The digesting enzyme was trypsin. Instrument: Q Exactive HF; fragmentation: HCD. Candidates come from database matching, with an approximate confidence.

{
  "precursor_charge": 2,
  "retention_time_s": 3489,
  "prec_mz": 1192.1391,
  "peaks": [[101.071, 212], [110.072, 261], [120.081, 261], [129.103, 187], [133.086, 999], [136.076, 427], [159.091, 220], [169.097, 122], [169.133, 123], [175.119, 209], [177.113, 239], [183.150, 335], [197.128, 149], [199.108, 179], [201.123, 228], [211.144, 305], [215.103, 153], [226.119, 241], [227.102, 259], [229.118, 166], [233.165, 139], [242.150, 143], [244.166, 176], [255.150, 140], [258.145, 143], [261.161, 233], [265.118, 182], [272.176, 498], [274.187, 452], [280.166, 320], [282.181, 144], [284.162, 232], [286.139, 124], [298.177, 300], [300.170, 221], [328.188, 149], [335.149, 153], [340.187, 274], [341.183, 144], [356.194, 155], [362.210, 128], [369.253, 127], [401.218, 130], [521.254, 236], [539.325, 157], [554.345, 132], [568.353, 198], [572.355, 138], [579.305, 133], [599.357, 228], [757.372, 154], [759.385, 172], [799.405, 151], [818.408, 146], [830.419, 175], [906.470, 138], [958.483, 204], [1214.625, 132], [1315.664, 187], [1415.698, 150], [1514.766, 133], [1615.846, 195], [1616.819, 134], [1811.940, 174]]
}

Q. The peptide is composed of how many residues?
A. 21 residues in total.

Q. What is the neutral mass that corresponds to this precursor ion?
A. Evaluating 2 × (m/z − 1.00728) gives 2382.264 Da.

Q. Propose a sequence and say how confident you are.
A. FLTPLPTVVDQTIQAC(cam)PIDVR (99%)

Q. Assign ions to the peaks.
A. y1 +R (175.119) | y2 +V (274.187) | y5 +PID (599.357) | y6 +C(cam) (759.385) | y7 +A (830.419) | y8 +Q (958.483) | y12 (1415.698) | y13 +V (1514.766) | y16 +PTV (1811.940) | y16²⁺ (906.470) | b2 +FL (261.161) | b3 +T (362.210) | b5 +PL (572.355) | a2 (233.165) | PTV-H2O internal (280.166) | PTV internal (298.177) | IDV internal (328.188) | imm(Q) (101.071) | imm(F) (120.081)

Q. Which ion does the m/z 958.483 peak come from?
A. The ion y8 gives the peak at m/z 958.483; it corresponds to the last 8 residues (QACPIDVR), charge 1+.

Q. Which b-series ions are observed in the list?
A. b2, b3 and b5.